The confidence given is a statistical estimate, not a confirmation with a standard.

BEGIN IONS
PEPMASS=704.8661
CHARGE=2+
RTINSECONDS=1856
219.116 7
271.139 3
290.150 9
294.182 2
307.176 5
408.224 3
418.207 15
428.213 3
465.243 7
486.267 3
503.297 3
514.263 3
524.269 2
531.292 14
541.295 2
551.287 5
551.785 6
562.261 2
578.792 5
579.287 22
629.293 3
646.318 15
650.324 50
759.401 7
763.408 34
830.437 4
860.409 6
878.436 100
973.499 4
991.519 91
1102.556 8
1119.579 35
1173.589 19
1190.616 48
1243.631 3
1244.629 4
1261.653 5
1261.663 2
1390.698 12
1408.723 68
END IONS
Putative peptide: FAAQLDIANGNFK
Posterior probability: 0.99
Other candidates: n/a
Formula: C64H97N17O19
Monoisotopic mass: 1407.7147 Da
Mass error: +2.1 ppm
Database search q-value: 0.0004
Measured neutral mass: 1407.718 Da
Order not fixed by the main ion series: F12-K13
Identified fragments: y8 at 878.44 | y9 at 991.52 | precursor at 1408.72 | y6 at 650.32 | y11 at 1190.62 | y10 at 1119.58 | y7 at 763.41 | y5 at 579.29 | y11-NH3 at 1173.59 | b6 at 646.32 | b4 at 418.21 | b5 at 531.29 | b3 at 290.15 | y10-NH3 at 1102.56 | y4 at 465.24 | b2 at 219.12 | b7 at 759.40 | y10-H2O(2+) M+1 at 551.79 | y12 at 1261.65 | y10-H2O(2+) at 551.29 | y12-H2O M+1 at 1244.63 | b8 at 830.44 | a5 at 503.30 | b5-NH3 at 514.26 | int(AQLD) at 428.21 | b6-NH3 at 629.29 | y12-H2O at 1243.63 | int(AAQ) at 271.14 | y3 at 408.22 | y2 at 294.18 | y5-NH3 at 562.26

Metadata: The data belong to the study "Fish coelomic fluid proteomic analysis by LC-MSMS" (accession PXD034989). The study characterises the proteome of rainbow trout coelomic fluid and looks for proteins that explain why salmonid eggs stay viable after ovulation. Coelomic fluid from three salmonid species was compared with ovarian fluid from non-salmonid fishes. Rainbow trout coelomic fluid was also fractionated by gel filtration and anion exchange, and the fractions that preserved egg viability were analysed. Peptides were generated by digestion with trypsin. MS/MS acquired on timsTOF Pro.